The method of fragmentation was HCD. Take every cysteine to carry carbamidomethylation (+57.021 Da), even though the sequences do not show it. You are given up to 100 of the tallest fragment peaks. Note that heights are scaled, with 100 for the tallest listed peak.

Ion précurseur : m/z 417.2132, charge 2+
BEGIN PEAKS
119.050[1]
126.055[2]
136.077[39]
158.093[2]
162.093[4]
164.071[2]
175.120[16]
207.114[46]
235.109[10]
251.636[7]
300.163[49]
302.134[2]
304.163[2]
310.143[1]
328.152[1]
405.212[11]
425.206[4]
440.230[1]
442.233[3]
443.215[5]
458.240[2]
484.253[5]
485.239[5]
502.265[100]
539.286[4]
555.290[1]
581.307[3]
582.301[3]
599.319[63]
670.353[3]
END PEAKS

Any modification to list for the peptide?
No reportable modification.

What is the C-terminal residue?
Residue: arginine (R).

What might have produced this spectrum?
YAPPTER, probability 99%

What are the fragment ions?
| m/z | ion |
|---|---|
| 502.265 | y_4 |
| 599.319 | y_5 |
| 300.163 | y_5++ |
| 207.114 | a_2 |
| 136.077 | imm(Y) |
| 175.120 | y_1 |
| 405.212 | y_3 |
| 235.109 | b_2 |
| 251.636 | y_4++ |
| 484.253 | y_4-H2O |
| 485.239 | y_4-NH3 |
| 425.206 | PPTE internal |
| 670.353 | y_6 |
| 581.307 | y_5-H2O |
| 304.163 | y_2 |
| 158.093 | y_1-NH3 |
| 310.143 | PTE-H2O internal |
| 328.152 | PTE internal |

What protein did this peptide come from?
ATP synthase mitochondrial F1 complex assembly factor 2 (ATPAF2, Q8N5M1), residues 40 to 46.

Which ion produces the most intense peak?
Ion y_4 is the peak at m/z 502.265: the last 4 residues (PTER), charge 1+.

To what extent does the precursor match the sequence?
Using the theoretical m/z of 417.2112, one obtains an error of +4.7 ppm.

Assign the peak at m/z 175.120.
m/z 175.120 is assigned as y_1, that is, the last residue (R), charge 1+.